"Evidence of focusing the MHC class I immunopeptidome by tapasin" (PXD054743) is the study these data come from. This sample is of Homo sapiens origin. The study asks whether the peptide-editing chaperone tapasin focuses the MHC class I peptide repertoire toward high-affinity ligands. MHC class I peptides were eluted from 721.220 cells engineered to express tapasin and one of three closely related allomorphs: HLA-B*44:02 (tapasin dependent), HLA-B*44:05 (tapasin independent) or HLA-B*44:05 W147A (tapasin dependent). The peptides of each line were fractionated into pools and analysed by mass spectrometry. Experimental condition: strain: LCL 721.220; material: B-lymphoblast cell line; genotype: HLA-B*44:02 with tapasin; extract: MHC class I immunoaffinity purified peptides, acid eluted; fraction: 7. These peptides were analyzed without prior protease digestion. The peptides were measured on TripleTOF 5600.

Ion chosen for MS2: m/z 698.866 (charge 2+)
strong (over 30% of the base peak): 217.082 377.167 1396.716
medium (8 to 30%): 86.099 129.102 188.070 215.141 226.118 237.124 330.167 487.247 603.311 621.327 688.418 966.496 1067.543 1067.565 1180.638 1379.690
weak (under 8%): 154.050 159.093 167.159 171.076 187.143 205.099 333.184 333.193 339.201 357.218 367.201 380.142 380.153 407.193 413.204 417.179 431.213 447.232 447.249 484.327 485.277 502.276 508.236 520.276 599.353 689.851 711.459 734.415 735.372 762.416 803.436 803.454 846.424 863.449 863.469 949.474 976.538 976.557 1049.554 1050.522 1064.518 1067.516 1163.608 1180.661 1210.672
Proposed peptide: SEITYDKLNKW
Confidence: 99%
Other possibilities: nothing close
Modifications: none; Monoisotopic mass: 1395.7034 Da; Backbone bonds with an ion: 8 of 10; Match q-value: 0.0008; Source protein: Plasminogen activator inhibitor 2 (SERPINB2, P05120); Position in protein: 284-294; Observed mass: 1395.717 Da
Fragment ions: 86.099 imm L/I | 159.093 imm W | 205.099 y1+ | 217.082 b2+ | 330.167 b3+ | 333.193 y2+ | 380.142 int(TYD) | 407.193 int(YDK) | 413.204 b4-H2O+ | 431.213 b4+ | 447.232 y3+ | 484.327 int(KLNK) | 508.236 int(TYDK) | 520.276 int(YDKL) | 688.418 y5+ | 689.851 precursor-H2O++ | 803.436 y6+ | 949.474 y7-NH3+ | 966.496 y7+ | 1049.554 y8-H2O+ | 1050.522 y8-NH3+ | 1064.518 b9+ | 1067.543 y8+ | 1163.608 y9-NH3+ | 1180.638 y9+ | 1396.716 precursor+